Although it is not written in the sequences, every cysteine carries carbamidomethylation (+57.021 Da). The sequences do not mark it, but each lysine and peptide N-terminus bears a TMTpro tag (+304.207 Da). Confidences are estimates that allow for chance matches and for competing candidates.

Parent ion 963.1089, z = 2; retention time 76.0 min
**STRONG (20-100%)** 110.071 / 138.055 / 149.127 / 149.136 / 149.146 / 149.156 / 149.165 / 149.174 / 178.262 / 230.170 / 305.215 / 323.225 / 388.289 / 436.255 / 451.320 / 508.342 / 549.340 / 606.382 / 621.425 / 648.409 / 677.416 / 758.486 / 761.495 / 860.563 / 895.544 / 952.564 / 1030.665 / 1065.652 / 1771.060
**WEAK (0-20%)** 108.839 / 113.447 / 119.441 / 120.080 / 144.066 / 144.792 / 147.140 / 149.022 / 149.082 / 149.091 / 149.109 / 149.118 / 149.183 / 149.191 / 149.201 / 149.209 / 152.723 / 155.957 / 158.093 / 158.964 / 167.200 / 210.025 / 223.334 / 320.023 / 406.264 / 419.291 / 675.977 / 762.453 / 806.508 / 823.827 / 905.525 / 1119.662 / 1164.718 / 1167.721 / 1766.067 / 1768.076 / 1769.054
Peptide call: MIVIVLGHHLGK
Confidence: 0.99
Modifications: only the fixed ones
Molecular formula: C77[13C]14H155N19[15N]4O19S
Calculated mass: 1924.1941 Da
Precursor error: +4.7 ppm
Neutral mass: 1924.203 Da
Termini: one end was not made by the enzyme
Order taken from the database: none
Annotation: b(4) at 761.495; b(2) at 549.340; y(1) at 451.320; b(3) at 648.409; b(1) at 436.255; y(4) at 758.486; cleaved tag at 305.215; y(2) at 508.342; b(5) at 860.563; y(3) at 621.425; y(6) at 952.564; b(7) at 1030.665; y(7) at 1065.652; y(5) at 895.544; H immonium at 110.071; y(8) at 1164.718; b(8) at 1167.721

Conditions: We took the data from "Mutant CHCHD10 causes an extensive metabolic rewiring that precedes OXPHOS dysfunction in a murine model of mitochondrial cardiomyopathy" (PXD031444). Sample organism: Mus musculus. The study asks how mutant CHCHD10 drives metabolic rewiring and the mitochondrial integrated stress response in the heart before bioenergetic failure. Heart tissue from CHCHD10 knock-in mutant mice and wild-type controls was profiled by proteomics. Conditions of this sample: material: heart. The peptides come from proteins digested with trypsin. Acquisition details: instrument Orbitrap Fusion Lumos, fragmentation HCD.